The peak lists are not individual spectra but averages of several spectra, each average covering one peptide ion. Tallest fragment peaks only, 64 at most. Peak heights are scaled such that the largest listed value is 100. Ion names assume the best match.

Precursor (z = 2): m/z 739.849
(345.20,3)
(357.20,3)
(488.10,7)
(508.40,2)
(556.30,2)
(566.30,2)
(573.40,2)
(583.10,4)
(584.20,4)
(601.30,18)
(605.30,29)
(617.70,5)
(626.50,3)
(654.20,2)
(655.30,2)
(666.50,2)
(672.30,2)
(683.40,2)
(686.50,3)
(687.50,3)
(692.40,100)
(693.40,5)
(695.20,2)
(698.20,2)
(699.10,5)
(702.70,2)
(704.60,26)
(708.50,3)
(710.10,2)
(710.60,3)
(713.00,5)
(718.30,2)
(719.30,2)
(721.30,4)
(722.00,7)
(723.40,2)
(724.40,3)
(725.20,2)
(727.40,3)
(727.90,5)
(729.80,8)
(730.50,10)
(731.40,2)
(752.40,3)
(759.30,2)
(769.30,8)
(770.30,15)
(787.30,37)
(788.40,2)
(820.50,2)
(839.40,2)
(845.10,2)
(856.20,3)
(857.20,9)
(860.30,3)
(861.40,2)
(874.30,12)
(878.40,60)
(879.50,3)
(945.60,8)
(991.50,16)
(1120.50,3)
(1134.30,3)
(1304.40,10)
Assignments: 692.40 = y6 | 878.40 = y7 | 787.30 = b6 | 605.30 = y5 | 601.30 = b5 | 991.50 = y8 | 770.30 = b6-NH3 | 874.30 = b7 | 730.50 = parent-H2O++ | 1304.40 = b11 | 857.20 = b7-NH3 | 769.30 = b6-H2O | 488.10 = b4 | 693.40 = y6 isotope | 584.20 = b5-NH3 | 583.10 = b5-H2O | 345.20 = y3 | 879.50 = y7 isotope | 1120.50 = y9 | 1134.30 = b9 | 759.30 = a6 | 788.40 = b6 isotope
First choice: DENELWSPYGIR
Reliability: near certain, 99%
Modified residues: none; Formula: C66H95N17O22; Calculated mass: 1477.6838 Da; Cleavages seen: 7 of 11; Protein: Probable mannosyl-oligosaccharide glucosidase (SPAC6G10.09, O14255); Order not fixed by the main ion series: D1-N3, P8-Y9, G10-I11

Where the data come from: The sample material stems from Schizosaccharomyces pombe. Dissociation method: CID. Low-resolution MS/MS; allow 0.5 m/z on fragment masses.